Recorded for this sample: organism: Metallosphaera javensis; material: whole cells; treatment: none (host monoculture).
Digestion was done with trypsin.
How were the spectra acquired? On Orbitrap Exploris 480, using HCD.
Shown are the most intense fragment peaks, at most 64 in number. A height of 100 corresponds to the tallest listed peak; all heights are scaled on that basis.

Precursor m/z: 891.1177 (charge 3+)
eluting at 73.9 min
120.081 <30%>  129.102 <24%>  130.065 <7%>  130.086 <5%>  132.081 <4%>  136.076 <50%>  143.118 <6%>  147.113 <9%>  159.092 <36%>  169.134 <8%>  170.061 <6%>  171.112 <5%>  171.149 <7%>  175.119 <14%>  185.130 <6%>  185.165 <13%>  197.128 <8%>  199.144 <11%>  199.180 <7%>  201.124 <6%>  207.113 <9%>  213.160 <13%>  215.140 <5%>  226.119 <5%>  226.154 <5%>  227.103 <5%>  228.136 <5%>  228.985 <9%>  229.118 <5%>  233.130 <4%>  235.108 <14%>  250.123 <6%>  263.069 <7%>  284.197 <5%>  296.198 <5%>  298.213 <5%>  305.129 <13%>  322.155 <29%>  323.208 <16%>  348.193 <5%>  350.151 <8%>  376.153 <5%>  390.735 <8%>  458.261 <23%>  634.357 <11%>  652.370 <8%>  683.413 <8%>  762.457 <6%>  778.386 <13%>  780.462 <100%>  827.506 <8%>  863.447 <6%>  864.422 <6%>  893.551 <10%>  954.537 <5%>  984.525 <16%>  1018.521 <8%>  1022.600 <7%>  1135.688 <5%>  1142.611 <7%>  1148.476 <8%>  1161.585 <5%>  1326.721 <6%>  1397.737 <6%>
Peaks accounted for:
  147.11 y1
  458.26 y4
  683.41 y6
  780.46 y7
  390.74 y7^2+
  893.55 y8
  1397.74 y12
  350.15 b2
  129.10 y1-H2O
  130.09 y1-NH3
  762.46 y7-H2O
  322.16 a2
  169.13 internal PV-CO
  185.13 internal AL
  197.13 internal PV
  201.12 internal LD-CO
  215.14 internal TL
  226.15 internal PK
  229.12 internal LD
  263.07 internal DM(ox)
  323.21 internal PPK
  376.15 internal LDM(ox)
  634.36 internal PPKPVD
  136.08 imm. Y
  159.09 imm. W
First choice: WYNGPTLEEALDM(ox)LEIPPKPVDK
Conf.: very likely, 90%
Modifications: oxidation on M13 | Chemical formula: C122H187N27O38S | Theoretical neutral mass: 2670.3251 Da | Mass error: +2.3 ppm | Bond coverage: 7 of 22 | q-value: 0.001 | Precursor neutral mass: 2670.331 Da | Residues whose order the peaks leave open: W1-Y2, N3-L11, D12-E15, P18-K19, P20-D22